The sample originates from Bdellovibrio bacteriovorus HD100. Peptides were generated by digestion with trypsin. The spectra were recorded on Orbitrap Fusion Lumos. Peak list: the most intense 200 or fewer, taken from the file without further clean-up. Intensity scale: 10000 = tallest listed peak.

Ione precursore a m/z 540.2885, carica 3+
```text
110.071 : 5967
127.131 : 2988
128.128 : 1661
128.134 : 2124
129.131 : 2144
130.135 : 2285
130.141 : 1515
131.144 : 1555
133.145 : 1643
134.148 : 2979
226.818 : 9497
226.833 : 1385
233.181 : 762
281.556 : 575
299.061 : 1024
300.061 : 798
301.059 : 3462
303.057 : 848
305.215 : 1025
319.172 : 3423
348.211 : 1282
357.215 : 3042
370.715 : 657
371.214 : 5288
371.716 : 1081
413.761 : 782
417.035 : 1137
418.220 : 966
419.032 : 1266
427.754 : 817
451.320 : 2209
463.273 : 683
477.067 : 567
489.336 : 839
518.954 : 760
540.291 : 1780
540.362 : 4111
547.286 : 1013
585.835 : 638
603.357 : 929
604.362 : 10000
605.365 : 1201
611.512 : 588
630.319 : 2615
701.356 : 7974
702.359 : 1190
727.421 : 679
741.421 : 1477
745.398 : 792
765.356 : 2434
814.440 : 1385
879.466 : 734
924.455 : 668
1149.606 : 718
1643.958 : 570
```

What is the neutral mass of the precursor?
1617.844 Da, i.e. (m/z − 1.00728) × 3.

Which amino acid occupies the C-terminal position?
The residue is arginine (R).

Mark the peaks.
110.07 immonium H
127.13 reporter ion
128.13 reporter ion
128.13 reporter ion
129.13 reporter ion
130.14 reporter ion
130.14 reporter ion
131.14 reporter ion
133.15 reporter ion
134.15 reporter ion
305.22 tag ion
319.17 y3
371.21 b4++
371.72 b4++ isotope
427.75 b5++
463.27 b6++
489.34 b2
518.95 precursor-CH4SO+++
540.29 precursor+++
547.29 y5
604.36 b3
605.37 b3 isotope
630.32 y6-CH4SO
701.36 y7-CH4SO
702.36 y7-CH4SO isotope
741.42 b4
765.36 y7
814.44 y8-CH4SO

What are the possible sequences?
[TMTpro]-IADHIAM[Oxidation]LDSGR, confident

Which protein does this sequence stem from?
ABC-type organic solvent transport system ATP-binding protein (Bd3121, Q6MIN2), residues 214 to 225.